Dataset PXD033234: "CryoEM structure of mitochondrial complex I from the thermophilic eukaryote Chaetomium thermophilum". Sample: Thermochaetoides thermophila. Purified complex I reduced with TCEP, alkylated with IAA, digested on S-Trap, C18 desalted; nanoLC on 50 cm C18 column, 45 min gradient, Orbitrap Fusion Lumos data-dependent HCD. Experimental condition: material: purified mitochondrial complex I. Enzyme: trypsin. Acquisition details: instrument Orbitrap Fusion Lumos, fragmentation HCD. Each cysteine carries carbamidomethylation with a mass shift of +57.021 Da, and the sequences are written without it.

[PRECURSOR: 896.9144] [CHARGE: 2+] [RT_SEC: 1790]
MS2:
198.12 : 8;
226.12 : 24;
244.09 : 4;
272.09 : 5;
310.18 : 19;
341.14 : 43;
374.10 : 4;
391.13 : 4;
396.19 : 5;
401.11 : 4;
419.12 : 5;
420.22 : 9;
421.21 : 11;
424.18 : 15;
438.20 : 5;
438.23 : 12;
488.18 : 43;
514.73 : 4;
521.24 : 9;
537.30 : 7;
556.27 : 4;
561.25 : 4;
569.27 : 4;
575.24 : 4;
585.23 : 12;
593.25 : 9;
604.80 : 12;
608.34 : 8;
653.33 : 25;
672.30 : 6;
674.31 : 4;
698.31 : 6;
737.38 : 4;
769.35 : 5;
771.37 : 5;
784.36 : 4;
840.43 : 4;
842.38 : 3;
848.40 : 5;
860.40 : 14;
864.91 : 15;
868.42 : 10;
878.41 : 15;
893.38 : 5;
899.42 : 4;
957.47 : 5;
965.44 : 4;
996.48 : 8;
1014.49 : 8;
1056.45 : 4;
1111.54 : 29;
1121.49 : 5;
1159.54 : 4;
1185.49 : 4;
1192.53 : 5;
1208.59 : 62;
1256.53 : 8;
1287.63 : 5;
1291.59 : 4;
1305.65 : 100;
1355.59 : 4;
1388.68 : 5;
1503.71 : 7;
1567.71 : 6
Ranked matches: {"PQDM[Oxidation]PPPGGYEAVQYK": "almost certain"}
PTMs: oxidation on M4 | Formula: C80H117N19O26S | Theoretical neutral mass: 1791.8138 Da | Precursor error: +0.3 ppm | Share of listed intensity explained: 81% | Organism: Chaetomium thermophilum | Observed mass: 1791.814 Da | Order taken from the database: P1-Q2, Y15-K16
Matched peaks: y12 = 1305.65, y11 = 1208.59, b4 = 488.18, b3 = 341.14, y10 = 1111.54, y12^2 = 653.33, b2 = 226.12, y2 = 310.18, prec-CH4SO^2 = 864.91, b4-CH4SO = 424.18, y3 = 438.23, y11^2 = 604.80, b5 = 585.23, y3-NH3 = 421.21, y3-H2O = 420.22, b5-CH4SO = 521.24, y9 = 1014.49, y9-H2O = 996.48, a2 = 198.12, y5 = 608.34, b12 = 1256.53, y4 = 537.30, y14-CH4SO = 1503.71, y14 = 1567.71, b12-CH4SO = 1192.53, y13-CH4SO = 1388.68, y8 = 957.47, b9 = 893.38, y12-H2O = 1287.63, b11-CH4SO = 1121.49, b13-CH4SO = 1291.59, b10 = 1056.45, QDM[Oxidation] internal = 391.13, PPPGGY internal = 569.27, QD internal = 244.09, b13 = 1355.59, b11 = 1185.49, y14^2 = 784.36, PGGYEA internal = 575.24, y10^2 = 556.27, y6 = 737.38